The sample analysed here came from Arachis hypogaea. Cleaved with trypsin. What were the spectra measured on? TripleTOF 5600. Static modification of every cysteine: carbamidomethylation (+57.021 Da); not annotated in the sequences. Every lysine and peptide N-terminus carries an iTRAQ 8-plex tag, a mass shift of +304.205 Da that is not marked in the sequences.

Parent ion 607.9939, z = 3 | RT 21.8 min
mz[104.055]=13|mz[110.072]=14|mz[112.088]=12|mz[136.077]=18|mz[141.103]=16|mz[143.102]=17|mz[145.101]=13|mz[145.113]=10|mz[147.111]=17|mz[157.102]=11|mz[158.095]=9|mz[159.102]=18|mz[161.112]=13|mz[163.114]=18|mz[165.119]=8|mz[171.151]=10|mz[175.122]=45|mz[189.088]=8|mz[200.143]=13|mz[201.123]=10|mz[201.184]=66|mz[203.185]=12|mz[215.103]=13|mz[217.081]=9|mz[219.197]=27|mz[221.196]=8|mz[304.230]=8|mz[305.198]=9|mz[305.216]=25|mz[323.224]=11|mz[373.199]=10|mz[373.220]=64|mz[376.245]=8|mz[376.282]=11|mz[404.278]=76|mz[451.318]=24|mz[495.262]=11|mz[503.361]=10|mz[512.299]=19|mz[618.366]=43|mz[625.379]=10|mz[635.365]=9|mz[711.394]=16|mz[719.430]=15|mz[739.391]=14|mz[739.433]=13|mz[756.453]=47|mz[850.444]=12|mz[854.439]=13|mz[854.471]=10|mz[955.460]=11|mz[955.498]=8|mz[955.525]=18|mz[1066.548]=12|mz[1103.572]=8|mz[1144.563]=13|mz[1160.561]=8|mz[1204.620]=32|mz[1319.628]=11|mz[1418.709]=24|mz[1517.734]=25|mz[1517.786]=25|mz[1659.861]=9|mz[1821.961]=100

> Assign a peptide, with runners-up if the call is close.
{"VVDTMTDNLRPTR": "99%"}

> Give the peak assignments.
y1 +R 175.122
y3 +PT 373.220
y6 +NLR 756.453
y9 +MTD 1103.572
y10 +T 1204.620
y11 +D 1319.628
y12 +V 1418.709
b1 +V 404.278
b2 +V 503.361
b3 +D 618.366
b4 +T 719.430
b7 +MTD 1066.548
y1-NH3 158.095
y4-NH3 512.299
y5-NH3 625.379
y6-NH3 739.433
y7-NH3 854.439
y8-NH3 955.498
a1 376.282
imm M 104.055
imm R-NH3 112.088
intact tag 305.216

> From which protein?
Pyruvate kinase (Ahy_B02g059973, A0A445AHK9), residues 315 to 327; it is shared, with other genes numbering 4.